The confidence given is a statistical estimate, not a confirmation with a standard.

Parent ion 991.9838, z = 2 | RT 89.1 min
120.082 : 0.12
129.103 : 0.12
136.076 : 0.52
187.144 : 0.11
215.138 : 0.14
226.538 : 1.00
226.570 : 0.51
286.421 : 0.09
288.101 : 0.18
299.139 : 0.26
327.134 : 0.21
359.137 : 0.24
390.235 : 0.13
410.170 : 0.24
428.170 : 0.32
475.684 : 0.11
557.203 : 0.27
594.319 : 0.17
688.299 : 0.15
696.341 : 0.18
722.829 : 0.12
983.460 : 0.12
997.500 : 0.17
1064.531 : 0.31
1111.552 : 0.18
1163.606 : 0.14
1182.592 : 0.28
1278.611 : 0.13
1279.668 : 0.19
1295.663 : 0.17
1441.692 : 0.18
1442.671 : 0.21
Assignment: [Acetyl]-MNASELLANTLSPDAHTR
Match probability: 0.90
Mods: acetylation on the N-terminus | Elemental formula: C82H135N25O30S | Error: +0.2 ppm | Intensity explained: 27% | Cleavages seen: 7 of 17 | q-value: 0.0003 | Observed mass: 1981.953 Da | Order taken from the database: M1-N2, S4-L6, T10-S12, P13-R18
Peak annotations: 1182.592 = y11, 557.203 = b5-H2O, 359.137 = b3, 288.101 = b2, 696.341 = y6, 1111.552 = y10, 1295.663 = y12, 997.500 = y9, 688.299 = b6, 983.460 = p-NH3++

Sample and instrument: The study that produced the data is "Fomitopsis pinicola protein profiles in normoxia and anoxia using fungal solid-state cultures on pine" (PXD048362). The sample material stems from Fomitopsis pinicola. Protease used: trypsin. MS used: Orbitrap Exploris 480.